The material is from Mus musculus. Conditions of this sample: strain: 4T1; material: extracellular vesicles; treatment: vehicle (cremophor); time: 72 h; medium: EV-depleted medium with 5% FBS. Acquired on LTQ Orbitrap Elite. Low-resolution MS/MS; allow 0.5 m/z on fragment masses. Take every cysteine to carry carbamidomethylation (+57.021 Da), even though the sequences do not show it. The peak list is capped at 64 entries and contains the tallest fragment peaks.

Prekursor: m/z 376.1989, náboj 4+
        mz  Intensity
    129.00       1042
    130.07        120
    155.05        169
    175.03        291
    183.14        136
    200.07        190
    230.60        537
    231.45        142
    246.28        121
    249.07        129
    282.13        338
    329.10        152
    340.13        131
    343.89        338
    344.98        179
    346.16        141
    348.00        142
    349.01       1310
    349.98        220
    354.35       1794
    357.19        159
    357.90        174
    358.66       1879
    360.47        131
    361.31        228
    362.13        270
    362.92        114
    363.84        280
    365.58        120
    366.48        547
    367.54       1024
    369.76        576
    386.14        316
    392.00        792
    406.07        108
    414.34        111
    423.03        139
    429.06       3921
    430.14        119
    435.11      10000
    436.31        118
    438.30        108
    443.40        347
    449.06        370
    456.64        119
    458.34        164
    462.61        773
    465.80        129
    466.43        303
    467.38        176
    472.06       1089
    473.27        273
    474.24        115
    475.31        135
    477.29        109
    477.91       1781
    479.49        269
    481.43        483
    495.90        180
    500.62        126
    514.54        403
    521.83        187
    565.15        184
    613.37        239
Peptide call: EM[Oxidation]KTITGKTFSSR - fairly confident, 95%
Molecular formula: C63H108N18O22S
Intensity explained: 11%
Backbone bonds with an ion: 3 of 12
Protein: Actin-related protein 2/3 complex subunit 2 (Arpc2, Q9CVB6)
Organism: Mus musculus
Precursor neutral mass: 1500.766 Da
Assignments: 349.01 y3, 392.00 y7²⁺, 613.37 y11²⁺, 354.35 y6-H2O²⁺